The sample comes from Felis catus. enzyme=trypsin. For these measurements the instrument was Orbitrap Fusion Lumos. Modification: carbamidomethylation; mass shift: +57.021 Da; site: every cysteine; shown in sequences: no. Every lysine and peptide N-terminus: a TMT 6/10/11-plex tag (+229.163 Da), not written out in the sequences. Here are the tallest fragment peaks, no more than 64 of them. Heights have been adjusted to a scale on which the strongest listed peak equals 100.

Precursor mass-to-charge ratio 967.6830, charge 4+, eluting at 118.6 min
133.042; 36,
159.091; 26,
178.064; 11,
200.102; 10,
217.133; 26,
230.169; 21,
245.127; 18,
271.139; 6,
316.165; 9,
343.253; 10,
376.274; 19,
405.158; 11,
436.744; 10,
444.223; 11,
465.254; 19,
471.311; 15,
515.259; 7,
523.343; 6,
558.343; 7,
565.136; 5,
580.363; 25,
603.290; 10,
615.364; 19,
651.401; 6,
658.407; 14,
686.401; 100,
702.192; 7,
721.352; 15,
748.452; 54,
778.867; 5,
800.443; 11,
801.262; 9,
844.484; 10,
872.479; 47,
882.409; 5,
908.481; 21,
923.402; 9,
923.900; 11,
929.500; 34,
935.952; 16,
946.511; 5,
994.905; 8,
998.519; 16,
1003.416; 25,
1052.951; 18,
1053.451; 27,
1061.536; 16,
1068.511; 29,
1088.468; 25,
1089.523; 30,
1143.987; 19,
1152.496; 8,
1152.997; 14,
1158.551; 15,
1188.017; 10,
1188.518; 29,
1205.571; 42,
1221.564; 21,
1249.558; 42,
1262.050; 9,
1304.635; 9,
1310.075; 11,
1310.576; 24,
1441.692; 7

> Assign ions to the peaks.
376.274 y1, 523.343 y2, 580.363 y3, 651.401 y4, 748.452 y5, 908.481 y6, 1068.511 y7, 1205.571 y8, 603.290 y8++, 1304.635 y9, 1441.692 y10, 721.352 y10++, 778.867 y11++, 923.402 y13++, 1003.416 y14++, 1052.951 y15++, 1088.468 y16++, 1152.496 y17++, 1188.017 y18++, 1310.075 y20++, 343.253 b1, 471.311 b2, 558.343 b3, 615.364 b4, 686.401 b5, 872.479 b6, 929.500 b7, 1089.523 b8, 1249.558 b9, 994.905 y14-NH3++, 1143.987 y17-NH3++, 658.407 a5, 844.484 a6, 1061.536 a8, 1221.564 a9, 200.102 internal AQ, 217.133 internal PF-CO, 245.127 internal PF, 271.139 internal AQA, 316.165 internal PFA, 405.158 internal CPF, 444.223 internal PFAQ, 515.259 internal PFAQA, 565.136 internal CCED, 133.042 imm C(cam), 159.091 imm W, 230.169 cleaved tag, 923.900 y13++ 13C, 1053.451 y15++ 13C, 1152.997 y17++ 13C, 1310.576 y20++ 13C

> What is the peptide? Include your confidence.
LQSGAWGCCPFAQAVCCEDHVHCCPAGFK
Confidence: 0.99

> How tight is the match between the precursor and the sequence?
The error is -1.1 ppm, given a calculated m/z of 967.6841.